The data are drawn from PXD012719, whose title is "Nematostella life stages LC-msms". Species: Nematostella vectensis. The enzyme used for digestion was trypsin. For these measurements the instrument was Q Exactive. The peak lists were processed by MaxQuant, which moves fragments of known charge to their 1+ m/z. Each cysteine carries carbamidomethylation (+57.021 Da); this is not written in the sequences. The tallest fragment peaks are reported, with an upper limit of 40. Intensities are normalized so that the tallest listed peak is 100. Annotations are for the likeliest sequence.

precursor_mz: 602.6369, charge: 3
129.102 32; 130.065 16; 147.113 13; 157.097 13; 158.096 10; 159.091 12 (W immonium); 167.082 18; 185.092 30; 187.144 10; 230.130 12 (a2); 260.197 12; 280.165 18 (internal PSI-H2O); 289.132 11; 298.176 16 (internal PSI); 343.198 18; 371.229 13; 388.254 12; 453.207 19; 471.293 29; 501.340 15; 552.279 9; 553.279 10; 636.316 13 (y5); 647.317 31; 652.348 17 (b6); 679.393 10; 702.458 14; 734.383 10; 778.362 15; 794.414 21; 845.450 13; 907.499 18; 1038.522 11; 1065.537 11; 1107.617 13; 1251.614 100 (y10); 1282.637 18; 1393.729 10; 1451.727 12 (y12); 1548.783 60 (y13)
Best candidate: WAPSIPKENFSCLTR, highly likely
Modified residues: only the fixed ones; Monoisotopic mass: 1804.8930 Da; Error: -2.3 ppm; Share of listed intensity explained: 35%; Bonds covered: 5 of 14; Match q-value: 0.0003; Protein: Malate dehydrogenase, cytoplasmic (NEMVEDRAFT_v1g185681, A7S4V3); Position in protein: 143-157; Protein's organism: Nematostella vectensis; Precursor neutral mass: 1804.889 Da; Order not shown by the fragments: W1-A2, S4-I5, K7-F10, S11-R15